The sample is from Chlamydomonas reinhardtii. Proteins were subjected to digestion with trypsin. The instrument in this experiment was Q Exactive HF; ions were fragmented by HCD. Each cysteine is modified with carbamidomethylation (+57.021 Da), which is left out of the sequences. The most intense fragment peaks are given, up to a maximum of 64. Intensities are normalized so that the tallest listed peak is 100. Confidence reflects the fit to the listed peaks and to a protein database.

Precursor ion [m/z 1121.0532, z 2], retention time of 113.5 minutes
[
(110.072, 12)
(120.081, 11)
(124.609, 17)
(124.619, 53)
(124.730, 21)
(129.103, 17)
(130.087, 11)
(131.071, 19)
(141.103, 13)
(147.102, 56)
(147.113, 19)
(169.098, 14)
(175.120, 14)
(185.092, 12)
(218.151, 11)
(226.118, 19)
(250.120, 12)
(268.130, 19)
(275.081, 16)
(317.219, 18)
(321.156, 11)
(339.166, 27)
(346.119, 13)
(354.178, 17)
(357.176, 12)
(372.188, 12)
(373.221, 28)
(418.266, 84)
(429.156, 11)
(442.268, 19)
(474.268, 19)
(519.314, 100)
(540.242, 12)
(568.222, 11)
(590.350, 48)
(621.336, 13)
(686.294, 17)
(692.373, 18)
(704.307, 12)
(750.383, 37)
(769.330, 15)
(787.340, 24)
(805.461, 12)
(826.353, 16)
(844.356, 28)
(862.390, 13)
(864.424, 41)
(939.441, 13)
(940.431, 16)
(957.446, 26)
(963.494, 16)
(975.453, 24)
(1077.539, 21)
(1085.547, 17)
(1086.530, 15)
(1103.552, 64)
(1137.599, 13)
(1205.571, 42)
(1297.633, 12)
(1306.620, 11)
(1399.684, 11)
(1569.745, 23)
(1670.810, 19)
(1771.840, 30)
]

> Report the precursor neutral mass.
2240.092 Da, i.e. (m/z − 1.00728) × 2.

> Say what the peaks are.
1771.84 -> y16, 373.22 -> y3, 339.17 -> b4-H2O, 1569.75 -> y14, 474.27 -> y4, 1670.81 -> y15, 692.37 -> y6, 1085.55 -> y20++, 175.12 -> y1, 169.10 -> b2, 346.12 -> int. CAN, 621.34 -> y5, 141.10 -> a2, 1137.60 -> y10, 357.18 -> b4, 1297.63 -> y11, 805.46 -> y7, 120.08 -> immonium F

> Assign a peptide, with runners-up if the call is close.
{"APSTITTGNTCANFLAFTPTR": 0.99}

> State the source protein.
Uncharacterized protein (CHLRE_09g392867v5, A0A2K3DCH9), residues 2508 to 2528; number of other genes with the same peptide: 1.